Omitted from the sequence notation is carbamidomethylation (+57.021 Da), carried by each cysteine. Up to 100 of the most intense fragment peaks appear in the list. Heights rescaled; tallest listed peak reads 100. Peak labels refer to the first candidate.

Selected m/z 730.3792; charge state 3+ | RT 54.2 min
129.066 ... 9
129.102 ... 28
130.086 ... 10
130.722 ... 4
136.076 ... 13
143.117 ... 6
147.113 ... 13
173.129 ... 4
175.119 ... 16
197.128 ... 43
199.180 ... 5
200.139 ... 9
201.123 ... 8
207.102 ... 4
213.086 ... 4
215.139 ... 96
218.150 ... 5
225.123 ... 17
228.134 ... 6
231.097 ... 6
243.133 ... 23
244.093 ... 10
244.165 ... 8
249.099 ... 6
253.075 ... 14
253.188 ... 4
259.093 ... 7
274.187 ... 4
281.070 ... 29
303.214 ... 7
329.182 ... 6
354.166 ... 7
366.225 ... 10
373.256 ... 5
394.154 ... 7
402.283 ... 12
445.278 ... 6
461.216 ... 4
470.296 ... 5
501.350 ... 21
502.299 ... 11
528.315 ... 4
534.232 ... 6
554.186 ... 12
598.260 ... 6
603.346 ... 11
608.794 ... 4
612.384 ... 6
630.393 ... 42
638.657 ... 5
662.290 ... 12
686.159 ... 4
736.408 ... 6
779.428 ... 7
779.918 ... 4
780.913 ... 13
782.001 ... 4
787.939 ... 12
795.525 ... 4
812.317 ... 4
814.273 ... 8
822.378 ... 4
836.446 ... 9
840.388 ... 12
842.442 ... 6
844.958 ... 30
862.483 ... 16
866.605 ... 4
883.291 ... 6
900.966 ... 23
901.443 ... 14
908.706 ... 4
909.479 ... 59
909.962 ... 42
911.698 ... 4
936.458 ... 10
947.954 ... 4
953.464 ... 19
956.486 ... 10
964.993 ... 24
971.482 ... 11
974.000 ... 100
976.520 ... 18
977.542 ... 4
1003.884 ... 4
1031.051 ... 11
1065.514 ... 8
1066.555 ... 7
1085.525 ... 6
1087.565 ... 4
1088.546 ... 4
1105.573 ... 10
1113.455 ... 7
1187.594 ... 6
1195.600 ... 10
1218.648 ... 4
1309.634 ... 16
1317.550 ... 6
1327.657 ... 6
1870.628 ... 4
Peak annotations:
147.113 y1 +K
303.214 y2 +R
402.283 y3 +V
501.350 y4 +V
630.393 y5 +E
366.225 y6 2+ +T
862.483 y7 +M
976.520 y8 +N
1105.573 y9 +E
1218.648 y10 +L
787.939 y13 2+ +SRL
844.958 y14 2+ +N
909.479 y15 2+ +E
974.000 y16 2+ +E
243.133 b2 +EI
971.482 b8
1327.657 b11 +LEN
129.102 y1-H2O
130.086 y1-NH3
612.384 y5-H2O
1087.565 y9-H2O
1088.546 y9-NH3
779.428 y13-NH3 2+
836.446 y14-NH3 2+
900.966 y15-NH3 2+
964.993 y16-H2O 2+
225.123 b2-H2O
354.166 b3-H2O
840.388 b7-H2O
953.464 b8-H2O
1066.555 b9-H2O
1195.600 b10-H2O
1309.634 b11-H2O
215.139 a2
213.086 TE-H2O internal
231.097 TE internal
244.093 EN internal
259.093 EE internal
Proposed sequence: EIEENSRLLENMTEVVRK
Certainty: 99%
PTMs: none; Elemental formula: C91H157N27O33S; Monoisotopic mass: 2188.1158 Da; Precursor error: -0.0 ppm; Explained intensity: 58%; Bond coverage: 14 of 17; From protein: Pyridoxal-dependent decarboxylase domain-containing protein 1 (PDXDC1, Q6P996); Organism: Homo sapiens; Measured neutral mass: 2188.116 Da; Stretches of unproven order: E1-I2, S6-L8

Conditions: The material is from Homo sapiens. Sample conditions: clinical group: histologically normal; time: fetal; material: ovary; extract: basic reversed-phase peptide fractionation; method: basic reversed-phase fractionation, LTQ Orbitrap Elite; fraction: 12. Proteins were subjected to digestion with trypsin. The data were collected using HCD fragmentation.